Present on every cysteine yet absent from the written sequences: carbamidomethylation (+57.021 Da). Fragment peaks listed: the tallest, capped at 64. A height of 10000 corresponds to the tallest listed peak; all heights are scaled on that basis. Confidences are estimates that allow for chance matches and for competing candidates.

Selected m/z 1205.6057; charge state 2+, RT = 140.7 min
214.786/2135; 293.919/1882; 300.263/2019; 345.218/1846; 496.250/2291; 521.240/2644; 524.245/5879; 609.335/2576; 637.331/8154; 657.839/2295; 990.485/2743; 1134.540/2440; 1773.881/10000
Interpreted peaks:
- y4, 521.240
- y8, 990.485
- y15, 1773.881
- b5, 524.245
- b6 +L, 637.331
- a5, 496.250
- a6, 609.335
Call: LESGHLPSMQQLVQILDNEMK, toss-up, 60%
Measured neutral mass: 2409.197 Da

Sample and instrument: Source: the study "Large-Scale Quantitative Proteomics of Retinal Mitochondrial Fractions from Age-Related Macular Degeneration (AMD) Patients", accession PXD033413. Source organism: Homo sapiens. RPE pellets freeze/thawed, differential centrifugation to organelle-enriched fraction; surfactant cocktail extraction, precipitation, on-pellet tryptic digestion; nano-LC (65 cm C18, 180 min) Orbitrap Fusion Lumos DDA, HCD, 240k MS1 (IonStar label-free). Conditions of this sample: material: retinal pigment epithelium, organelle-enriched fraction; clinical group: no AMD (Minnesota Grading System stage 1). Peptides were generated by digestion with trypsin. Instrument for these spectra: Orbitrap Fusion Lumos.